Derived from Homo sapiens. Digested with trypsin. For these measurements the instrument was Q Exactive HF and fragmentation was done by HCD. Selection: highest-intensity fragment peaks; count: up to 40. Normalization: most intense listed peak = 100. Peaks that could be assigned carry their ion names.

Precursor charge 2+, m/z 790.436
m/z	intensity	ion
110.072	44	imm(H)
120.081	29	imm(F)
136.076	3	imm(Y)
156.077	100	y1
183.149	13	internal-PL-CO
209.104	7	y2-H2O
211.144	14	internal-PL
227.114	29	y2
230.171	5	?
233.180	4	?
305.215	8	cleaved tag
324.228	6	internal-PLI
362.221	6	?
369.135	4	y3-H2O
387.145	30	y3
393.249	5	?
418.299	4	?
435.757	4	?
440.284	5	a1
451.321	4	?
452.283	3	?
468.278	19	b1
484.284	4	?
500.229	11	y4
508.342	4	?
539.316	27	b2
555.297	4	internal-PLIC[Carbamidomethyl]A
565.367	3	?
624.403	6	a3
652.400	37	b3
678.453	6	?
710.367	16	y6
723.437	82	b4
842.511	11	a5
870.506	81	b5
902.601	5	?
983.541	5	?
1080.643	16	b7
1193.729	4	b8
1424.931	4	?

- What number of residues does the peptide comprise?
  Number of residues: 11.

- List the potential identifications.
  [TMTpro]-YAIAFPLIC[Carbamidomethyl]AH (confidence 0.99)

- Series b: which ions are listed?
  b1, b2, b3, b4, b5, b7 and b8.

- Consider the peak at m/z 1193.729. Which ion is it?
  m/z: 1193.729 | Ion: b8 | Description: the first 8 residues (YAIAFPLI), charge 1+